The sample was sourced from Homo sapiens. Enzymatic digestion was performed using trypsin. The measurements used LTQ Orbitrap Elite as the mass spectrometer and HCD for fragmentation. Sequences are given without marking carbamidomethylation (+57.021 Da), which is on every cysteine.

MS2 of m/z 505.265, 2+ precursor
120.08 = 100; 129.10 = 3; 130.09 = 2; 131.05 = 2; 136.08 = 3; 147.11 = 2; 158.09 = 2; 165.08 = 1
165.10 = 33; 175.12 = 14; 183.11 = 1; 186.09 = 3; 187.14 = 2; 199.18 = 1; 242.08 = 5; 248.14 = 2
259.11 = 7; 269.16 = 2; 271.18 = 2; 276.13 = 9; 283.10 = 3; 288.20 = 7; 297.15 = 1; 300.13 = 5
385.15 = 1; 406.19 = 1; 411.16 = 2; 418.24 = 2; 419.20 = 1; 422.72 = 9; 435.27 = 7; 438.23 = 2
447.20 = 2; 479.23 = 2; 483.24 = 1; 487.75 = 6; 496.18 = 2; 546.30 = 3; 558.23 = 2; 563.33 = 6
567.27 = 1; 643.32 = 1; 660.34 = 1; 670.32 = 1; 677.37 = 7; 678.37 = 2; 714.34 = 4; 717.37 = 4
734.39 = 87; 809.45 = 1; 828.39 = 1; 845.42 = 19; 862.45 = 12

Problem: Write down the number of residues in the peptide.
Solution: Residue count: 8.

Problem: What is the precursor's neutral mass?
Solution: From (m/z − 1.00728) × 2 we get 1008.515 Da.

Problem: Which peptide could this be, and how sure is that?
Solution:
1. FQGNQFLR [very strong]

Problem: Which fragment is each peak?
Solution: y1 at 175.12 | y2 at 288.20 | y3 at 435.27 | y4 at 563.33 | y5 at 677.37 | y6 at 734.39 | y7 at 862.45 | b2 at 276.13 | b4 at 447.20 | y1-NH3 at 158.09 | y2-NH3 at 271.18 | y3-NH3 at 418.24 | y4-NH3 at 546.30 | y5-NH3 at 660.34 | y6-NH3 at 717.37 | y7-NH3 at 845.42 | b2-NH3 at 259.11 | b5-NH3 at 558.23 | a2 at 248.14 | internal QGN at 300.13 | immonium F at 120.08

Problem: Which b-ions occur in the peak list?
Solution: b2 and b4.

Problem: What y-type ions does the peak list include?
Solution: y1, y2, y3, y4, y5, y6 and y7.